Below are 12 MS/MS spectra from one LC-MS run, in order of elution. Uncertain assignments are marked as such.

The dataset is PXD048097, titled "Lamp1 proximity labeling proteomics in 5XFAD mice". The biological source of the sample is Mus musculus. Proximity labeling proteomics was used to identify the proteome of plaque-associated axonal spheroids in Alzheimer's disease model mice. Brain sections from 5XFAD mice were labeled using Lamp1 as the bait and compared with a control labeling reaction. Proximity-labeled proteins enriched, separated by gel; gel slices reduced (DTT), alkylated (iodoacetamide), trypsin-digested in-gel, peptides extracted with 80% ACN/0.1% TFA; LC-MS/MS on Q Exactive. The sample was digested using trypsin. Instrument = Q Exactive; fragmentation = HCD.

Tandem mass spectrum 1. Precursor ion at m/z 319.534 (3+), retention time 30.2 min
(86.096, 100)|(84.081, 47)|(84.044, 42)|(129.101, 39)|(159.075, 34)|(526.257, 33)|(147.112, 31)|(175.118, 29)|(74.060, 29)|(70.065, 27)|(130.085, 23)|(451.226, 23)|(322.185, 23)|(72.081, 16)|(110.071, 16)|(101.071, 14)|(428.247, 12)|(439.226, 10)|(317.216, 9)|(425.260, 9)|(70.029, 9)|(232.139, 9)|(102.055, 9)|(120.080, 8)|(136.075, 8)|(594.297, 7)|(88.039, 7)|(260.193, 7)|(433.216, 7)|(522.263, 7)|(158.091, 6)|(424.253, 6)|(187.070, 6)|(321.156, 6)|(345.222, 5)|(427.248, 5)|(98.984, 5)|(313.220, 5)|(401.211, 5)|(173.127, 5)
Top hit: KIAQAQGLK
Match confidence: 99%
Ions assigned:
74.060,y1++
84.044,imm(Q-NH3)
84.081,imm(K-NH3)
86.096,imm(L/I)
101.071,imm(Q)
129.101,y1-H2O+
130.085,y1-NH3+
147.112,y1+
260.193,y2+
313.220,b3+
317.216,y3+
424.253,b4-NH3+
428.247,y4-NH3+

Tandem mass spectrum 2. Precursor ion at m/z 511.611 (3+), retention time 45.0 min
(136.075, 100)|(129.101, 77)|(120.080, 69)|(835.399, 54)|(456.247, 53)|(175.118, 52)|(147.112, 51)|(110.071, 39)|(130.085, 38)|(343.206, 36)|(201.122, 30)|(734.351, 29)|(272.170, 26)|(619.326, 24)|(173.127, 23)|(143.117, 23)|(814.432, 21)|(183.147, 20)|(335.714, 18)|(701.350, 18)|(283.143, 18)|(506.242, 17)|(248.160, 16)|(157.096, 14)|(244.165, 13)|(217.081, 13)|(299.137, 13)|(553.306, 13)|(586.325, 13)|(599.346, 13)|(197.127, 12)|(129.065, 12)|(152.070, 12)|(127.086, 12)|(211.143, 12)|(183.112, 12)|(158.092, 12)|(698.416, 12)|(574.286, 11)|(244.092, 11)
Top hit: KKGPSTVTDLEETK
Match confidence: 99%
Ions assigned:
129.101,b2++
130.085,y1-NH3+
147.112,y1+
248.160,y2+
506.242,y4+
599.346,b6+
619.326,y5+
698.416,b7+
734.351,y6+
835.399,y7+

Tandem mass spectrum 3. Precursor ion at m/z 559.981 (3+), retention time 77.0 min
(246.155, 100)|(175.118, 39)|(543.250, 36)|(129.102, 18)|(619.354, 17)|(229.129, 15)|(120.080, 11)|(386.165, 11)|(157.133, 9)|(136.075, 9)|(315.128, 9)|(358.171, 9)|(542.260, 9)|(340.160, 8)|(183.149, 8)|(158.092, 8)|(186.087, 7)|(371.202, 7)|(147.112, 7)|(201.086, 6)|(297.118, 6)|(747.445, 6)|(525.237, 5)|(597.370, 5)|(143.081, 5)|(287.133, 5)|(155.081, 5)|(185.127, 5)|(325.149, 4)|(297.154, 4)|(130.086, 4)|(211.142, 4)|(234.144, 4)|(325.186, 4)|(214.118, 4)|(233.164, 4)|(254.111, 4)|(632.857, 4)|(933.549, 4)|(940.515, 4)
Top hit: LAPLNTQSQQLIHSK
Match confidence: 90%
Ions assigned:
129.102,y1-H2O+
130.086,y1-NH3+
147.112,y1+
157.133,a2+
185.127,b2+
234.144,y2+
371.202,y3+
597.370,y5+
940.515,y8+

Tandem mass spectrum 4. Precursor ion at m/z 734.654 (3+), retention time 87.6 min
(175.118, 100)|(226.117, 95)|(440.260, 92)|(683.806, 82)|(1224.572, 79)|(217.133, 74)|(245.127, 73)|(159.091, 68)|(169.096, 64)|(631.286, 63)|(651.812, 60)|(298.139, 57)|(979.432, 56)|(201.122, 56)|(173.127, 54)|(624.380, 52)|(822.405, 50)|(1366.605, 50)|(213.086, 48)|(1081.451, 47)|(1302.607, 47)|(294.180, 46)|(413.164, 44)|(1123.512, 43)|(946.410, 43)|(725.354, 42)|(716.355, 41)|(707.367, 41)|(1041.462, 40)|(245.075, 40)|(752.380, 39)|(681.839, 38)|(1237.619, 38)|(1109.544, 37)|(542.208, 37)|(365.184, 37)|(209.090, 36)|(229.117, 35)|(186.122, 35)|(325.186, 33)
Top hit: FPAEDEFPDLSSHNNHM[+15.9949]AK
Match confidence: 60%
Ions assigned:
201.122,y2-NH3+
217.133,a2+
245.127,b2+
298.139,internal PAE
365.184,y3+
413.164,internal PAED
542.208,internal PAEDE
651.812,y12-CH4SO++
683.806,y12++
979.432,y17++
1041.462,y9+
1302.607,y12-CH4SO+
1366.605,y12+

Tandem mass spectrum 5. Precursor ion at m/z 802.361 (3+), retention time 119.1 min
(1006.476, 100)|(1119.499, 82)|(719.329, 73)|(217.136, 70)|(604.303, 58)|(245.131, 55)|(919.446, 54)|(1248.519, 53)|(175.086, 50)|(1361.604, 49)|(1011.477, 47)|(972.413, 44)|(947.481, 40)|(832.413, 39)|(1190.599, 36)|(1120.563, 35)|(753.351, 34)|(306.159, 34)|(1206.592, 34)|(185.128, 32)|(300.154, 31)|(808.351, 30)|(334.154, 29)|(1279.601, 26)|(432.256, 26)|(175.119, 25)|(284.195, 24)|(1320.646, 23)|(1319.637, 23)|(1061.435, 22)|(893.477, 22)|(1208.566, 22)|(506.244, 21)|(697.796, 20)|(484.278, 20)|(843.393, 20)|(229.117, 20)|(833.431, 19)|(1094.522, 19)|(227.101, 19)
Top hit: FWAHEHWGLDDPADVM[+15.9949]TFSK
Match confidence: 60%
Ions assigned:
306.159,a2+
334.154,b2+
506.244,y9++
697.796,b11++
808.351,b6+
843.393,y7+
947.481,y9-CH4SO+
1011.477,y9+
Further peaks fit a co-eluting peptide: LAVEALSSLDGDLSGR [z=2] - y1+ 175.119, b2+ 185.128, b3+ 284.195, y4+ 432.256, b5+ 484.278, y6+ 604.303, y7+ 719.329, y8+ 832.413, y9+ 919.446, y10+ 1006.476, y12+ 1190.599, y13+ 1319.637

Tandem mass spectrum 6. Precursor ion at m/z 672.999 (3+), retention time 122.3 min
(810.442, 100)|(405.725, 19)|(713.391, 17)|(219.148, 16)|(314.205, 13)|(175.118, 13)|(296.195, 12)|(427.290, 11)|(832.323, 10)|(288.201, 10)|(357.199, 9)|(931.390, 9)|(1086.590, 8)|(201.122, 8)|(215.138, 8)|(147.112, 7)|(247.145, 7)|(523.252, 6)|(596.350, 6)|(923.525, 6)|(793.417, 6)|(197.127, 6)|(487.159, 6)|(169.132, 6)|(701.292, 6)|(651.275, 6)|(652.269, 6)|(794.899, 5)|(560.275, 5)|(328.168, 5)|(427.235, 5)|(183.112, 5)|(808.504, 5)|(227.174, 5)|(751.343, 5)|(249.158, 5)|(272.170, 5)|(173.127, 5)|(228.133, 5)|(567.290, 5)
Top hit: EC[+57.0215]SQPVMVYIPPQAELR
Match confidence: 99%
Ions assigned:
169.132,internal PV-CO
175.118,y1+
197.127,internal PV
288.201,y2+
328.168,internal PVM
357.199,y6++
405.725,y7++
427.235,internal PVMV
487.159,b4-H2O+
523.252,internal PPQAE
701.292,b6+
713.391,y6+
793.417,y7-NH3+
810.442,y7+
832.323,b7+
923.525,y8+
931.390,b8+
1086.590,y9+

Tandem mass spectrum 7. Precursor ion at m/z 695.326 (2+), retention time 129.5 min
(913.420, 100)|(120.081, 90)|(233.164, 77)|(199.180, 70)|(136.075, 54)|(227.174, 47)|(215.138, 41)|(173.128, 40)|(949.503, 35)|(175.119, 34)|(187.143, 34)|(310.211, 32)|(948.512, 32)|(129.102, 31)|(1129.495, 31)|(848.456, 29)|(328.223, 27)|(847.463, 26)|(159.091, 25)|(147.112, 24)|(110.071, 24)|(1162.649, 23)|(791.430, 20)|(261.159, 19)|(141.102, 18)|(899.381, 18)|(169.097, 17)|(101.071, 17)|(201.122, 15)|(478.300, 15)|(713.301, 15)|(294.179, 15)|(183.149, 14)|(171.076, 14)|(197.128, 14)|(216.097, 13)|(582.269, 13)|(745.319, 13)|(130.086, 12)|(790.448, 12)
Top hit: FITDPAYFMER
Match confidence: 99%
Ions assigned:
120.081,imm(F)
136.075,imm(Y)
175.119,y1+
233.164,a2+
261.159,b2+
582.269,y4+
913.420,y7+
1129.495,y9+
Further peaks fit a co-eluting peptide: IITLTGPTNAIFK [z=2] - y1+ 147.112, b2+ 227.174, y2+ 294.179, b3+ 328.223, y4+ 478.300, y7+ 790.448, y8+ 847.463, y9+ 948.512, y11+ 1162.649

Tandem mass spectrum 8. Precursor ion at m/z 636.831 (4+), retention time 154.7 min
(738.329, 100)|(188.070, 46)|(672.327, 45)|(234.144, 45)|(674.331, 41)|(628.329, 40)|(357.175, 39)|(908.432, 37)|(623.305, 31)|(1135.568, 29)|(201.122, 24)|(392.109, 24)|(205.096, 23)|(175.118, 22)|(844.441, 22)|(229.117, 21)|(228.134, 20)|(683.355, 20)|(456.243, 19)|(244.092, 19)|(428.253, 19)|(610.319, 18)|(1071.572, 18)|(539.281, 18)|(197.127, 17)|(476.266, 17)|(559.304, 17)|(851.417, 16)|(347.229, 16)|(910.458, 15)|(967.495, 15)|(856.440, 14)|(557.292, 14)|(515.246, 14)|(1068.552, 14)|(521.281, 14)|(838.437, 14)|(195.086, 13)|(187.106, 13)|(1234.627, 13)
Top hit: LGADVTAVEFLGHVGGIGIDM[+15.9949]EISK
Match confidence: 99%
Ions assigned:
195.086,internal GH
201.122,internal VT
228.134,internal GGI
229.117,internal VE
234.144,y2+
244.092,internal GAD
347.229,y3+
357.175,b4+
392.109,internal DM[+15.9949]E
456.243,b5+
476.266,y4+
539.281,b6-H2O+
557.292,b6+
559.304,y5-CH4SO+
610.319,b7-H2O+
623.305,y5+
628.329,b7+
674.331,y6-CH4SO+
738.329,y6+
838.437,b9-H2O+
844.441,y8-CH4SO+
851.417,y7+
856.440,b9+
908.432,y8+
1135.568,y11+
1234.627,y12+

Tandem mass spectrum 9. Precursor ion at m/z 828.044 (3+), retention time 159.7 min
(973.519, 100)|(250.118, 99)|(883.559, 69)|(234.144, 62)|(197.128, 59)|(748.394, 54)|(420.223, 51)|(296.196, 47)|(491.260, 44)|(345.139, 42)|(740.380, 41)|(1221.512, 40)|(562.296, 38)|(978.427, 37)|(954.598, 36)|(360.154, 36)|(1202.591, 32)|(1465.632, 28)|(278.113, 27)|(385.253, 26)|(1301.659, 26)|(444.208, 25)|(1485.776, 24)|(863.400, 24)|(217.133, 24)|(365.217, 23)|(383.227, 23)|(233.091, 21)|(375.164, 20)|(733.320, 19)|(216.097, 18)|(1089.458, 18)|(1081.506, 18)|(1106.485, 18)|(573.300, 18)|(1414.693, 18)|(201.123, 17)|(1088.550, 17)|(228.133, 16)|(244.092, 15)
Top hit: NYPVVSIEDPFDQDDWAAWSK
Match confidence: 99%
Ions assigned:
234.144,y2+
250.118,a2+
278.113,b2+
296.196,internal PVV
360.154,internal DPF
375.164,b3+
383.227,internal PVVS
420.223,y3+
491.260,y4+
562.296,y5+
573.300,b5+
733.320,y12++
863.400,y7+
978.427,y8+
1089.458,y9-NH3+
1106.485,y9+
1221.512,y10+
1465.632,y12+

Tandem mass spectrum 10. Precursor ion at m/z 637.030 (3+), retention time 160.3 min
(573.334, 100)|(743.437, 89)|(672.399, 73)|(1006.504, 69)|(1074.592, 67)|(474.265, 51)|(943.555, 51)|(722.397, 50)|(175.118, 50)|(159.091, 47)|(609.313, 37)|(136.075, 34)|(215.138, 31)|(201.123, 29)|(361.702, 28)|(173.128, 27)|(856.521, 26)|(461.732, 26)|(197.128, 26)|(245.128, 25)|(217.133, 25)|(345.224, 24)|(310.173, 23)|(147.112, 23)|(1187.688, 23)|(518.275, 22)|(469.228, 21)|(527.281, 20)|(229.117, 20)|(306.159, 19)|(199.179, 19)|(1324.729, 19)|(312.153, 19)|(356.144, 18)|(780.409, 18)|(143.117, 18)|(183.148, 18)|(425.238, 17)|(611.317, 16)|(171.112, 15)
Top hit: IPFVQHLMSLAVVEAVR
Match confidence: 99%
Ions assigned:
143.117,internal AV-CO
171.112,internal AV
173.128,internal SL-CO
175.118,y1+
183.148,a2+
201.123,internal SL
217.133,internal PF-CO
229.117,internal VE
245.128,internal PF
345.224,y3+
361.702,b6++
474.265,y4+
518.275,b9-H2O++
527.281,b9++
573.334,y5+
609.313,internal PFVQH
672.399,y6+
722.397,b6+
743.437,y7+
856.521,y8+
943.555,y9+
1074.592,y10+
1187.688,y11+
1324.729,y12+

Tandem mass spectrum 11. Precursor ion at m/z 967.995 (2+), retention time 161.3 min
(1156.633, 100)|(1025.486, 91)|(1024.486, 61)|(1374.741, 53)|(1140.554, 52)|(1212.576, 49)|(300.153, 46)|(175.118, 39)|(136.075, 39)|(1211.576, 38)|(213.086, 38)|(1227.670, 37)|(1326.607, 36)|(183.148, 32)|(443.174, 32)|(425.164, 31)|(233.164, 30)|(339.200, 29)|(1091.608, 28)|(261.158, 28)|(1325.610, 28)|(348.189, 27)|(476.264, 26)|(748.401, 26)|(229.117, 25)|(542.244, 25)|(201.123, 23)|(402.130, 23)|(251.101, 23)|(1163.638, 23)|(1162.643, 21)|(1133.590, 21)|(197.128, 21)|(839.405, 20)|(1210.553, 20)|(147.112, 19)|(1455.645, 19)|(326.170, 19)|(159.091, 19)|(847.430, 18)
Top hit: ETETVFAPVIQAGMEALK via the M+1 peak
Match confidence: 85%
Ions assigned:
147.112,y1+
213.086,b2-H2O+
443.174,b4-H2O+
542.244,b5-H2O+
847.430,y8+
1156.633,y11+
1227.670,y12+
1374.741,y13+
Further peaks fit a co-eluting peptide: LFSMENWGGATFDVAMR [z=2] - y1+ 175.118, b2+ 261.158, b3+ 348.189, y4+ 476.264, y7+ 839.405, y10+ 1024.486, y11+ 1210.553

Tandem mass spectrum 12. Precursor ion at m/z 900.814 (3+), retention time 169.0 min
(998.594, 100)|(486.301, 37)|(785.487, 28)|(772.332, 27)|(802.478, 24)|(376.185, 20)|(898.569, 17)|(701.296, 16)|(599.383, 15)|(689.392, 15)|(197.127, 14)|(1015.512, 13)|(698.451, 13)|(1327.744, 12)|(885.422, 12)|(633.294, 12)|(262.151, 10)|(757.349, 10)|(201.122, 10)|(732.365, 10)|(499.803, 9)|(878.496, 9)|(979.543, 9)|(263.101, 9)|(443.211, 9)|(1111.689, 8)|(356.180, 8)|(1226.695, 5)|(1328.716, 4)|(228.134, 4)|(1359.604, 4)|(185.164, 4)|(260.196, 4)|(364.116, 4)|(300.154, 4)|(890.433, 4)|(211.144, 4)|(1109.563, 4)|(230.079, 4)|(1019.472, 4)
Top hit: AVEGPSTVLTTAVM[+15.9949]TDLPVISNILSR
Match confidence: 90%
Ions assigned:
262.151,y2+
300.154,b3+
364.116,internal M[+15.9949]TD
499.803,y9++
689.392,y6+
802.478,y7+
998.594,y9+
1109.563,b12-H2O+
1111.689,y10+
1226.695,y11+
1327.744,y12+